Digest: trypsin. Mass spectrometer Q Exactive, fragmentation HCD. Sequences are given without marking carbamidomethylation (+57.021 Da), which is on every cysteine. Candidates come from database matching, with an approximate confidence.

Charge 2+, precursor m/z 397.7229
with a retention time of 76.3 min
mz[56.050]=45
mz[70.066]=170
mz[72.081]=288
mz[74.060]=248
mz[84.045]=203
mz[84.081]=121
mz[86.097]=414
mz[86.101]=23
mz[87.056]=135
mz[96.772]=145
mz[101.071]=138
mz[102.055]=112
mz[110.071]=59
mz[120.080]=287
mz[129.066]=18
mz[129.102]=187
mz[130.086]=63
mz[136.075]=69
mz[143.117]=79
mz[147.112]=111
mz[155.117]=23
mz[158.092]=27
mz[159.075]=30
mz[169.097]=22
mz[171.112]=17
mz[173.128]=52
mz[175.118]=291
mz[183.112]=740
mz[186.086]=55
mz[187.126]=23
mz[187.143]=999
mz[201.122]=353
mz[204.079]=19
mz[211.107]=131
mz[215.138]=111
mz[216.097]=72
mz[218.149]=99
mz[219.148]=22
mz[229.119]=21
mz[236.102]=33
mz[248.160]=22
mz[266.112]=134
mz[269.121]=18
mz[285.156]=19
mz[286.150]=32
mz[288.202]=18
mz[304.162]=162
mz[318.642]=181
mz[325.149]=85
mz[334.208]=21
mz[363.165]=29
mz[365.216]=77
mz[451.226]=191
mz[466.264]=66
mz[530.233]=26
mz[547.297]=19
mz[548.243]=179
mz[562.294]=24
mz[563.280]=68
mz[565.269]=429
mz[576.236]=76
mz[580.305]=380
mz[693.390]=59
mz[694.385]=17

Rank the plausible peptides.
TLNTFAK
Certainty: almost certain, 99%

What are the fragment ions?
y1: 147.112
y2: 218.149
y3: 365.216
y4: 466.264
y5: 580.305
y6: 693.390
b2: 215.138
y1-H2O: 129.102
y1-NH3: 130.086
y2-NH3: 201.122
y5-H2O: 562.294
y5-NH3: 563.280
a1: 74.060
a2: 187.143
int(NT): 216.097
int(NTF): 363.165
immonium K-NH3: 84.081
immonium L/I: 86.097
immonium N: 87.056
immonium F: 120.080

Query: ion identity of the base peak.
The ion observed at m/z 187.143 is a2. It represents the first 2 residues (TL), charge 1+, minus CO.

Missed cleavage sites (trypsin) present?
No missed sites.